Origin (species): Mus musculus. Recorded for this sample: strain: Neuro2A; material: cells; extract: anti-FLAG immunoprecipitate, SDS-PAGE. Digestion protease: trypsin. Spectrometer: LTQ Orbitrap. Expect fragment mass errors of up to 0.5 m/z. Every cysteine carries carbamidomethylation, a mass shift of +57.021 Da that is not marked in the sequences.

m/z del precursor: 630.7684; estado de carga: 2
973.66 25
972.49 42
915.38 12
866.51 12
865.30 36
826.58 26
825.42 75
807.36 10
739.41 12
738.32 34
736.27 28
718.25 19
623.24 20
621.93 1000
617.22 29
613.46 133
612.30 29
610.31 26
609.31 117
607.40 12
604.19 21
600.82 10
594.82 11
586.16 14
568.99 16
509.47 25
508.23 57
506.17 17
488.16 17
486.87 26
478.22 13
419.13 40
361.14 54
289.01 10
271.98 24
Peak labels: 361.14 = y3, 508.23 = y4, 609.31 = y5, 738.32 = y6, 825.42 = y7, 972.49 = y8, 486.87 = y8++, 271.98 = b2-NH3, 419.13 = b3-NH3, 506.17 = b4-NH3, 736.27 = b6-NH3, 621.93 = parent-H2O++, 610.31 = y5 M+1, 739.41 = y6 M+1, 826.58 = y7 M+1, 973.66 = y8 M+1
Call: QCFSETFGER
Conf.: almost certain
Alternative assignments: none
Modified residues: only the fixed ones | Intensity explained: 78% | Bonds covered: 6 of 9 | Protein match: Putative ATP-dependent RNA helicase DHX57 (Dhx57, Q6P5D3) | Protein positions: 220-229 | Protein's organism: Mus musculus